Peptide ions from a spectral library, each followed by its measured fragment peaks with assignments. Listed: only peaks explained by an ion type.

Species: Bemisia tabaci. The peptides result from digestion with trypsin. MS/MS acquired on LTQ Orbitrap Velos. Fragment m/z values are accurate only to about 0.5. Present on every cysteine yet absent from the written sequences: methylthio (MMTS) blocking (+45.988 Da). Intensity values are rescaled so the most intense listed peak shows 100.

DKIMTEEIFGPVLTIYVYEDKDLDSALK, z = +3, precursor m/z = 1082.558
761.36 8 y7
847.40 7 b7
889.47 12 y8
960.29 28 b8
961.45 11 b8 isotope
1004.59 9 y9
1041.61 35 y18(2+)
1044.48 14 y27(3+)
1070.19 85 y19(2+)
1107.46 17 b9
1108.49 10 b9 isotope
1133.46 12 y10
1134.51 10 y10 isotope
1143.71 100 y20(2+)
1164.38 7 b10
1200.33 43 y21(2+)
1264.75 42 y22(2+)
1296.50 16 y11
1297.52 16 y11 isotope
1329.60 22 y23(2+)
1379.85 72 y24(2+)
1395.64 8 y12
1414.80 11 b24(2+)
1445.35 61 y25(2+)
1501.88 17 y26(2+)
Conf.: very strong, 99%

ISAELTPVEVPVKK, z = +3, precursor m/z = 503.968
173.12 2 a2
201.08 5 b2
437.51 2 y12(3+)
448.57 6 y8(2+)
471.30 3 y4
555.46 9 y10(2+)
620.03 10 y11(2+)
655.54 100 y12(2+)
689.99 7 y13-H2O(2+)
699.06 71 y13(2+)
895.46 3 y8
896.48 1 y8 isotope
Conf.: very strong, 99%

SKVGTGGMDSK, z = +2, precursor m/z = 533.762
198.16 6 b2-H2O
216.14 34 b2
234.18 36 y2
455.17 5 b5-H2O
473.28 6 b5
524.55 63 precursor-H2O(2+)
594.22 15 y6
695.29 11 y7
696.31 3 y7 isotope
734.22 7 y8-H2O
752.31 78 y8
753.29 25 y8 isotope
815.32 7 b9-H2O
833.29 100 b9
834.30 31 b9 isotope
851.30 92 y9
852.33 33 y9 isotope
920.40 4 b10
Conf.: very strong, 99%

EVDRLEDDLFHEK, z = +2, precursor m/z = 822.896
413.39 6 y3
414.40 2 y3 isotope
500.31 2 b4
560.30 5 y4
651.47 19 y10(2+)
655.31 2 y5-H2O
673.35 30 y5
674.39 6 y5 isotope
685.46 26 b11(2+)
724.22 2 b6-H2O
742.33 9 b6
743.36 2 b6 isotope
750.00 56 b12(2+)
758.67 18 y12(2+)
788.38 35 y6
789.36 10 y6 isotope
814.03 100 precursor-H2O(2+)
839.35 6 b7-H2O
857.30 41 b7
858.38 15 b7 isotope
903.31 4 y7
904.39 2 y7 isotope
954.28 8 b8-H2O
972.31 38 b8
973.32 12 b8 isotope
1032.37 2 y8
1067.39 2 b9-H2O
1085.35 9 b9
1086.33 3 b9 isotope
1145.40 3 y9
1214.42 8 b10-H2O
1232.41 29 b10
1233.39 19 b10 isotope
1369.47 6 b11
1370.40 5 b11 isotope
Conf.: very strong, 99%